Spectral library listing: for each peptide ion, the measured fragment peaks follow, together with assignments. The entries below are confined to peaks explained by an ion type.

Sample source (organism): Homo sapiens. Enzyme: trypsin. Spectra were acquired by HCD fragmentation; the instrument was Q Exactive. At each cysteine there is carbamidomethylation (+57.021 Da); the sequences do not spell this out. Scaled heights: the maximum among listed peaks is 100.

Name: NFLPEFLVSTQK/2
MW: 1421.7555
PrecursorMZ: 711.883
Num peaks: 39
101.07 7 immonium Q
102.05 3 immonium E
120.08 39 immonium F
129.10 8 y1-H2O
130.09 4 y1-NH3
147.11 7 y1
187.11 3 int VS
199.11 11 int PE-CO
213.16 3 int LV
227.10 31 int PE
233.16 4 int FL-CO
234.12 100 a2
245.09 6 b2-NH3
249.12 3 int EF-CO
257.16 3 y2-H2O
258.14 6 y2-NH3
261.16 5 int FL
262.12 50 b2
275.17 4 y2
277.12 3 int EF
340.19 3 int LPE
357.19 13 b3-H2O
358.17 12 b3-NH3
374.17 24 int PEF
375.20 37 b3
376.21 11 y3
463.25 27 y4
467.26 5 y8-H2O++
487.25 19 int FLPE
524.79 11 y9++
562.32 16 y5
586.32 10 int PEFLV
675.40 8 y6
822.47 15 y7
951.52 7 y8
1030.55 3 y9-H2O
1031.54 3 y9-NH3
1048.56 65 y9
1161.64 7 y10
Posterior probability: 99%

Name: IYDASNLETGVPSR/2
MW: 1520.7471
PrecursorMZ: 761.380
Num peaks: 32
136.08 100 immonium Y
159.08 6 int AS
175.12 26 y1
187.07 5 int DA
228.13 5 int NL
249.16 76 a2
251.10 7 int YD-CO
254.15 5 int GVP
262.15 5 y2
277.15 18 b2
279.10 22 int YD
315.17 5 int SNL
341.19 5 y3-H2O
342.18 21 y3-NH3
350.13 10 int YDA
359.20 86 y3
392.18 32 b3
458.27 9 y4
463.22 4 b4
515.29 23 y5
616.34 53 y6
647.27 4 b6-NH3
727.36 9 y7-H2O
745.38 61 y7
858.46 35 y8
972.51 37 y9
1042.51 7 y10-NH3
1059.54 63 y10
1130.57 40 y11
1228.56 9 y12-NH3
1245.61 82 y12
1408.67 15 y13
Posterior probability: 99%